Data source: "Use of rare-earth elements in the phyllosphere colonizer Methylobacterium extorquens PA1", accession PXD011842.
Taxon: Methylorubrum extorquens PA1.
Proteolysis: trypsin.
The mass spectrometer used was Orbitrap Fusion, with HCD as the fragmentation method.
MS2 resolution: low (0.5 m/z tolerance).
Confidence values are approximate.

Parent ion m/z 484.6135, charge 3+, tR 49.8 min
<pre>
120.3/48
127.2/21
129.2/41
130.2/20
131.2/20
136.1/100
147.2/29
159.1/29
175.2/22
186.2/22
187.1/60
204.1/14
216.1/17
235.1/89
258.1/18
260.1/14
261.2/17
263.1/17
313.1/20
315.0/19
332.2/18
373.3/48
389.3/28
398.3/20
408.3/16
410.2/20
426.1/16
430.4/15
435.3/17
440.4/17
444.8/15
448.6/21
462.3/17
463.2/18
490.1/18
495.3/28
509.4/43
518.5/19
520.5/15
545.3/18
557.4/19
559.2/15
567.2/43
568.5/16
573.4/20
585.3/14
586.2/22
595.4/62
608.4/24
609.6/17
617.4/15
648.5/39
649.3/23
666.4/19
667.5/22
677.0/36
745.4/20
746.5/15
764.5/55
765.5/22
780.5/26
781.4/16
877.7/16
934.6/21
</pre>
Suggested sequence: VYGPTGIGVLYGKK (prob. 0.98)
Calculated mass: 1450.8184 Da
Mass error: +0.2 ppm
Neutral mass: 1450.819 Da
Order taken from the database: G12-K13
Identified fragments:
y1-H2O+ 129.2
imm. Y 136.1
y1+ 147.2
a2+ 235.1
b2+ 263.1
y3+ 332.2
b8++ 373.3
a4+ 389.3
y4+ 495.3
y10++ 518.5
y11++ 567.2
y12++ 595.4
y5+ 608.4
y13++ 677.0
b8+ 745.4
y7+ 764.5
y7+ isotope 765.5
y8+ 877.7
y9+ 934.6